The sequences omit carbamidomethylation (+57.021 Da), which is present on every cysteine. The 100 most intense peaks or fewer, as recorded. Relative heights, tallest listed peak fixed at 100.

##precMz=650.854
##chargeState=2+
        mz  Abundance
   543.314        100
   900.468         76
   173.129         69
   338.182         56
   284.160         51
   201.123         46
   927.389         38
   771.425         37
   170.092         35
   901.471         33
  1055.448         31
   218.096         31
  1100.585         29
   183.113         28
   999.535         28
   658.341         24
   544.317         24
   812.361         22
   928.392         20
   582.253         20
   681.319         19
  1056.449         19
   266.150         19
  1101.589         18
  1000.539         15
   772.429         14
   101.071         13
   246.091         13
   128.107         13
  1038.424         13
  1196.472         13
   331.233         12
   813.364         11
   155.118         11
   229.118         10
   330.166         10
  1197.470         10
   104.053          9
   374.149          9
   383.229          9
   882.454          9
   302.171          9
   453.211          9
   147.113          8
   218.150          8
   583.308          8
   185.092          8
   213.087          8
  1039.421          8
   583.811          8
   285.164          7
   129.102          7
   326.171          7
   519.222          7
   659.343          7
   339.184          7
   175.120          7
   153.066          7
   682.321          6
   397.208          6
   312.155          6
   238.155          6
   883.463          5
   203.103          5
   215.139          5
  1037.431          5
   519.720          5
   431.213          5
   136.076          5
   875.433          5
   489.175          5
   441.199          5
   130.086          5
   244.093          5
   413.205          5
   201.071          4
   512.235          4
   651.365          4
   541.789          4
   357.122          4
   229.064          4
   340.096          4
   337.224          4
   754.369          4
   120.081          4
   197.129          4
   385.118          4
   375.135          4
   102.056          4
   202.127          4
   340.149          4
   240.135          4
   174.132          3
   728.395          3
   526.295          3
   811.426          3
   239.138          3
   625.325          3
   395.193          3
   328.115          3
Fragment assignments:
147.113  y1 +K
218.150  y2 +A
331.233  y3 +L
543.314  y5 +PD
658.341  y6 +D
771.425  y7 +I
900.468  y8 +E
999.535  y9 +V
1100.585  y10 +T
201.123  b2 +VT
302.171  b3 +T
129.102  y1-H2O
130.086  y1-NH3
882.454  y8-H2O
541.789  y10-H2O 2+
183.113  b2-H2O
284.160  b3-H2O
383.229  b4-H2O
173.129  a2
185.092  DP-CO internal
203.103  TT internal
213.087  DP internal
229.118  VE internal
312.155  TVE-H2O internal
326.171  IDP internal
328.115  DPD internal
330.166  TVE internal
397.208  PDLA internal
431.213  TTVE internal
441.199  IDPD internal
102.056  imm. E
174.132  a2 13C
202.127  b2 13C
285.164  b3-H2O 13C
544.317  y5 13C
659.343  y6 13C
772.429  y7 13C
883.463  y8-H2O 13C
901.471  y8 13C
1000.539  y9 13C
1101.589  y10 13C
Putative peptide: VTTVEIDPDLAK (99%)
Formula: C57H97N13O21
Backbone bonds with an ion: 9 of 11
From protein: Protein-L-isoaspartate O-methyltransferase (C7S16_1792, A0AAW9D376)
Location: 102-113
Observed mass: 1299.693 Da

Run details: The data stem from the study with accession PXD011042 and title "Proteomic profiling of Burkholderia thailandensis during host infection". Organisms in this study: Homo sapiens and Burkholderia thailandensis. Recorded for this sample: extract: total lysate (input); fraction: gel band 10. enzyme=trypsin. Instrument of acquisition: Q Exactive.